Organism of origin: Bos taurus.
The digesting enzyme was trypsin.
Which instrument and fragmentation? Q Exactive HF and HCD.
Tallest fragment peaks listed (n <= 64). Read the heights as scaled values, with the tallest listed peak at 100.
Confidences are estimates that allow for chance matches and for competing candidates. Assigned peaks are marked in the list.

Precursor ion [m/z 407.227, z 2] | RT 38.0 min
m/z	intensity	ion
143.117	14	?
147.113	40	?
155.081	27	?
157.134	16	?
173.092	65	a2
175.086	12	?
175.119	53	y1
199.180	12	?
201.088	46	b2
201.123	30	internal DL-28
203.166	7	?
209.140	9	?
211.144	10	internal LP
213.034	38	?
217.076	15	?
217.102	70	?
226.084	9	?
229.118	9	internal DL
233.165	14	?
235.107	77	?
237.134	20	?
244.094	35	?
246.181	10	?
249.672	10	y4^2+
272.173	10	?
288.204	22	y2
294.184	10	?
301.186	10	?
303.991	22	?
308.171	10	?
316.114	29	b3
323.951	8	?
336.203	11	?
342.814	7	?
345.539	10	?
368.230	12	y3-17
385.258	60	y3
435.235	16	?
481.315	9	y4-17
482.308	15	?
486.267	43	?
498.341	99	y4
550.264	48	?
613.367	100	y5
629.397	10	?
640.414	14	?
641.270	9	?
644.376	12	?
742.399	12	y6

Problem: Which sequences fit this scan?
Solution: AEDLPLR
Conf.: 99%